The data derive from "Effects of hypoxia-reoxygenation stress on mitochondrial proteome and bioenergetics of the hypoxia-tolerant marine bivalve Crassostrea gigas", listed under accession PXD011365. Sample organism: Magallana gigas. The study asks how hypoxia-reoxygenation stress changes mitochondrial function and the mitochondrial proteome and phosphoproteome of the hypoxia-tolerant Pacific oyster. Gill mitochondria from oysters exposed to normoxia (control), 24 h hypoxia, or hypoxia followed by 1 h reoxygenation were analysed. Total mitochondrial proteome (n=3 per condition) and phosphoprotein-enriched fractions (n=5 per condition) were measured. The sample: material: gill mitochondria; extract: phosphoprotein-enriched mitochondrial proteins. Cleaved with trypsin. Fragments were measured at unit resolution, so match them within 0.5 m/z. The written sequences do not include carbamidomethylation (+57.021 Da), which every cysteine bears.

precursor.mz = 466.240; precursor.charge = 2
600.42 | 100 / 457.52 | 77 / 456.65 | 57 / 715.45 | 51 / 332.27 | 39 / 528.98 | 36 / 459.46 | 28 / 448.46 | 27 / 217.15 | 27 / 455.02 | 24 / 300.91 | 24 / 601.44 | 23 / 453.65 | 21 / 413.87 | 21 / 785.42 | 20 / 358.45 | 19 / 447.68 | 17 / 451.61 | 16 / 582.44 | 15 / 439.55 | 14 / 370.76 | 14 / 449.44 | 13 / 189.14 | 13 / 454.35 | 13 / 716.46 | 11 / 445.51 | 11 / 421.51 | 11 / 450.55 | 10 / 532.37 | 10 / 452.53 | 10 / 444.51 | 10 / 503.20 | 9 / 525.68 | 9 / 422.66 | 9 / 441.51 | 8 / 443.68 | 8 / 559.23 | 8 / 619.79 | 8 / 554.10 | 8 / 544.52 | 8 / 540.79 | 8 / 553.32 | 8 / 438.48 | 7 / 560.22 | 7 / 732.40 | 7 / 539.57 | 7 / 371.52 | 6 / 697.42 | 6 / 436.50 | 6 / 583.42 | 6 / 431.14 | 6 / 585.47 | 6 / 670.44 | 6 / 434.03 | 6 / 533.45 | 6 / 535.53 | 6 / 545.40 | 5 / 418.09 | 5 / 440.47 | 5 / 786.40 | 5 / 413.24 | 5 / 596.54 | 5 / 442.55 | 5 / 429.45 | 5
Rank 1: SEDPKIDK
Estimated probability: 0.99
Next best: none in contention
Modifications: none; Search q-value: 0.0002; Precursor neutral mass: 930.465 Da
What each peak is: 189.14 a_2; 217.15 b_2; 300.91 y_5^2+; 332.27 b_3; 358.45 y_6^2+; 457.52 prec-H2O^2+; 582.44 y_5-H2O; 600.42 y_5; 601.44 y_5 iso1; 670.44 b_6; 697.42 y_6-H2O; 715.45 y_6; 716.46 y_6 iso1; 785.42 b_7; 786.40 b_7 iso1